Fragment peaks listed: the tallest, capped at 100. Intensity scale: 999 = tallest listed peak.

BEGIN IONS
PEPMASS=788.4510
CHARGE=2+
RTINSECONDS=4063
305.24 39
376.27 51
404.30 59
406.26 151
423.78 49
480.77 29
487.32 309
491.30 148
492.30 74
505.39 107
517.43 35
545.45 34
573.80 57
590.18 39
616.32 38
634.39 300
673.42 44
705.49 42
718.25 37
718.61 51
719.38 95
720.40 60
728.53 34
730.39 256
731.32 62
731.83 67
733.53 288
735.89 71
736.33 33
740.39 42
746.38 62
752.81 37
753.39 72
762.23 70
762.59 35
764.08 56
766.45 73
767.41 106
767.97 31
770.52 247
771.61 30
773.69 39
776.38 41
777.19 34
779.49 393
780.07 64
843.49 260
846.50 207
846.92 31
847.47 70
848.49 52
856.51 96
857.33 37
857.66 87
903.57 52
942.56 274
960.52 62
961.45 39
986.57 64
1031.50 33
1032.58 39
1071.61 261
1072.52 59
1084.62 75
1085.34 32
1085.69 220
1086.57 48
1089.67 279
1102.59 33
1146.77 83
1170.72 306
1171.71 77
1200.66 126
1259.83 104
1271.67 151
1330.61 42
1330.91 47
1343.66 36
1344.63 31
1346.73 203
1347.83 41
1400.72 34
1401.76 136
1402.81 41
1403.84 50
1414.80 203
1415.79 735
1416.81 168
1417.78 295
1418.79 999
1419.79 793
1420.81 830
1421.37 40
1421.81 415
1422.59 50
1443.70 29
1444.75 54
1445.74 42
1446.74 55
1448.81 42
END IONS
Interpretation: [+304.2071]-TVEVLGGEGIAAR
Estimated confidence: firm
Lower-ranked matches: -
Mods: a TMTpro tag on the N-terminus
Formula: C62[13C]7H119N17[15N]2O22
Calculated mass: 1574.8953 Da
Cleavages seen: 12 of 12
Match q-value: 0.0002
From protein: Transcription-repair-coupling factor (mfd, A0A291QA05)
Position in protein: 422-434
Residues the ladder does not order: none
Fragment annotation:
* 406.26 = b(1)
* 487.32 = y(5)
* 505.39 = b(2)
* 634.39 = b(3)
* 673.42 = y(7)
* 705.49 = a(4)
* 730.39 = y(8)
* 731.32 = y(8)+i
* 733.53 = b(4)
* 779.49 = p-H2O²⁺
* 843.49 = y(9)
* 846.50 = b(5)
* 903.57 = b(6)
* 942.56 = y(10)
* 960.52 = b(7)
* 961.45 = b(7)+i
* 1071.61 = y(11)
* 1072.52 = y(11)+i
* 1089.67 = b(8)
* 1146.77 = b(9)
* 1170.72 = y(12)
* 1171.71 = y(12)+i
* 1259.83 = b(10)
* 1330.91 = b(11)
* 1401.76 = b(12)
* 1402.81 = b(12)+i

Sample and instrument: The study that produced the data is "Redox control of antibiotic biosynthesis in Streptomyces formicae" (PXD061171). The sample was obtained from Streptomyces formicae. Sample details: material: whole-cell biomass; medium: SFM agar; time: 5 days growth. Protease: trypsin. MS instrument: Orbitrap Eclipse | fragmentation: CID. Fragment masses are of low resolution, good to about 0.5 m/z.